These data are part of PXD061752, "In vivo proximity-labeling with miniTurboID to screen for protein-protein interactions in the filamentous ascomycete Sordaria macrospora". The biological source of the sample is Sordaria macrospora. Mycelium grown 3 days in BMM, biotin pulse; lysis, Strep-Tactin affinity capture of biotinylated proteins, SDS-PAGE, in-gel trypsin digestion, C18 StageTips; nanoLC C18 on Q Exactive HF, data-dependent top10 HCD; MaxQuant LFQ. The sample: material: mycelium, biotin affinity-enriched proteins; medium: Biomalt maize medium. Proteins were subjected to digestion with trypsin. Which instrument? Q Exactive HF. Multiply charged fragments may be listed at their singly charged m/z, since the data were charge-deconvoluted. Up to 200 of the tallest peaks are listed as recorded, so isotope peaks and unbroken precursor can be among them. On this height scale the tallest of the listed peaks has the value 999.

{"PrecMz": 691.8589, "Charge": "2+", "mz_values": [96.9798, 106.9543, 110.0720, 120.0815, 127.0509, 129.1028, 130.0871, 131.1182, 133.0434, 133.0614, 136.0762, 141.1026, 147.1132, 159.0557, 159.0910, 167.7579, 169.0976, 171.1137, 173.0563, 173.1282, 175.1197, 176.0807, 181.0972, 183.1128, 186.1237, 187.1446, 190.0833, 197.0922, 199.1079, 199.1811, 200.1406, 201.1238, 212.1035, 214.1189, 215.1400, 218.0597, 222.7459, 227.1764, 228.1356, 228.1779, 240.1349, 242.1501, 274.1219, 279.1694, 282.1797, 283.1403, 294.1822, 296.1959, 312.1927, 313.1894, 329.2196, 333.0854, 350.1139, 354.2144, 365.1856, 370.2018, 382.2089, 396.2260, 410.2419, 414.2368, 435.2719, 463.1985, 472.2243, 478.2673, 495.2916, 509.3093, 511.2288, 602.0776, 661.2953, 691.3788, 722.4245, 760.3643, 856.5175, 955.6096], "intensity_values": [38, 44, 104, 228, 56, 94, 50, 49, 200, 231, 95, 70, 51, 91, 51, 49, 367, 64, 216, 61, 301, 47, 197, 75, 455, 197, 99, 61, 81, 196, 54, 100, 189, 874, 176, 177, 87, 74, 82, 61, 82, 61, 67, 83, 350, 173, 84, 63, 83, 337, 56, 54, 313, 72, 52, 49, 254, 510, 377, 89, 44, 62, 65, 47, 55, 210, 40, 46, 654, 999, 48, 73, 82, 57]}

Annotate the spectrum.
133.0434	Imm-C(cam)
133.0614	y1
173.0563	y2-17
186.1237	a2
190.0833	y2
197.0922	b2-17
214.1189	b2
282.1797	int PAI
283.1403	int NPA
294.1822	int PTL-18
312.1927	int PTL
313.1894	int AIQ
333.0854	y3-17
350.1139	y3
354.2144	a4
365.1856	b4-17
382.2089	b4
396.2260	int NPAI
410.2419	int PAIQ
463.1985	y4
472.2243	int PTLC(+57.02)
478.2673	b5-17
495.2916	b5
509.3093	int PAIQV
661.2953	y6
722.4245	b7
760.3643	y7

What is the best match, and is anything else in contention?
VNPAIQVPTLC(+57.02)GN
ID confidence: 99%

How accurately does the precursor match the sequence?
Error +0.6 ppm vs. calculated m/z 691.8585.

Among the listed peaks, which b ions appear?
b2, b4, b5 and b7.